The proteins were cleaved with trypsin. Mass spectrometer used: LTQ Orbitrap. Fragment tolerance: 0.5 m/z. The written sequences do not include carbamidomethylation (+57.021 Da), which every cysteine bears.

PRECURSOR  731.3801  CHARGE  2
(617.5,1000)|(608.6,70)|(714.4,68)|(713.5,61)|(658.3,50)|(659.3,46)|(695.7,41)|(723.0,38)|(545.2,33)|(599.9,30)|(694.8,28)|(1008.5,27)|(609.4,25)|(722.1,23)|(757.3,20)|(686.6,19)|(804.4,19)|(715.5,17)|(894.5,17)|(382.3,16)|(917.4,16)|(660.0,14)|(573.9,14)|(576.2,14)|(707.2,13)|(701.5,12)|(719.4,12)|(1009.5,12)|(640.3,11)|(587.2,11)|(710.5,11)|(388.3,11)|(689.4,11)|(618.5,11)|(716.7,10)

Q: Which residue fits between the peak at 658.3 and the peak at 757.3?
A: They sit 99.0 apart, and that matches valine (V) (residue mass 99.1).

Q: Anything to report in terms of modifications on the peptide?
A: Yes: a heavy SILAC label on R12.

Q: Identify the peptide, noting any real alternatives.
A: LDPQNHVLYSNR[Label:13C(6)], very strong, 99%

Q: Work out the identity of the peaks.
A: 545.2 -> y4; 658.3 -> y5; 757.3 -> y6; 1008.5 -> y8; 617.5 -> y10++; 1009.5 -> y8 isotope

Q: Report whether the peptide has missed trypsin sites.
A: None present.

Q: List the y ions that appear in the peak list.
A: y4, y5, y6, y8 and y10.

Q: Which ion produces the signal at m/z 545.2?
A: m/z 545.2 = y4; the last 4 residues (YSNR), charge 1+.